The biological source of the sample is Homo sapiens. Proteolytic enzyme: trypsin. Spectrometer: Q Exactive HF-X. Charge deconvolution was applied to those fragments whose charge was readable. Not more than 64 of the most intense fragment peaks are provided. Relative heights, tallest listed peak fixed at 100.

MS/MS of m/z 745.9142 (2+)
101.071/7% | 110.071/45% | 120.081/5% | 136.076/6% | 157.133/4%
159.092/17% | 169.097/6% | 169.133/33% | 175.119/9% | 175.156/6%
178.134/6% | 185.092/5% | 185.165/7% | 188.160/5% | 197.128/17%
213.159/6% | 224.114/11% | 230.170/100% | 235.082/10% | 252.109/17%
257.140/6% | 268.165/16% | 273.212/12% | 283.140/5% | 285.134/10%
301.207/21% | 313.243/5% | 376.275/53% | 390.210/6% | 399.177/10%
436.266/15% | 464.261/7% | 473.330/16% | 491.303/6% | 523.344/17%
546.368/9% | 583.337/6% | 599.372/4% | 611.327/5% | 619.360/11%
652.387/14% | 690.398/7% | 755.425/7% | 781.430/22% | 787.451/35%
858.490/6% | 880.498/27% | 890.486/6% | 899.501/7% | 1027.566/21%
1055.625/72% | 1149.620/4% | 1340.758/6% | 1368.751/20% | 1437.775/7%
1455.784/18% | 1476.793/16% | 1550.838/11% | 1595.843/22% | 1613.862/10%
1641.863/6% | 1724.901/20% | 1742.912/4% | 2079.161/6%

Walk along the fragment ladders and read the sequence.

The precursor sits at m/z 745.9142 with charge 2+, so the neutral mass is 1489.814 Da.

y series | from C-terminus | start H2O + H+ (19.018):
y1 376.275: +357.257 = K(+229.16)
y2 523.344: +147.069 = F
y3 652.387: +129.043 = E
y4 781.430: +129.043 = E
y5 880.498: +99.068 = V
y6 1027.566: +147.068 = F
Subtract the last y ion from the whole peptide (MH+): 463.26 = a gap (residues unknown)

b series, read from the N-terminus, beginning at a proton (1.007):
b2 213.159: +212.152 = perhaps L/I + V (order unknown)
b4 464.261: +251.102 = perhaps H + N (order unknown)
b5 611.327: +147.066 = F

So far the sequence reads [212.152][251.102]FVEEFK[TMT6plex], with masses in place of the unread parts.

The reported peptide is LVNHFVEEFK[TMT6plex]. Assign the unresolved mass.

Gap 212.152 -> LV (212.152)
Gap 251.102 -> NH (251.102)
The peptide's calculated mass is 1489.813 Da.

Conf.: 0.99
Ion assignments:
y1 376.275
y2 523.344
y3 652.387
y4 781.430
y5 880.498
y6 1027.566
b2 213.159
b4 464.261
b5 611.327
a2 185.165
a4 436.266
a5 583.337
internal-NHF 399.177
imm H 110.071
imm F 120.081
cleaved tag 230.170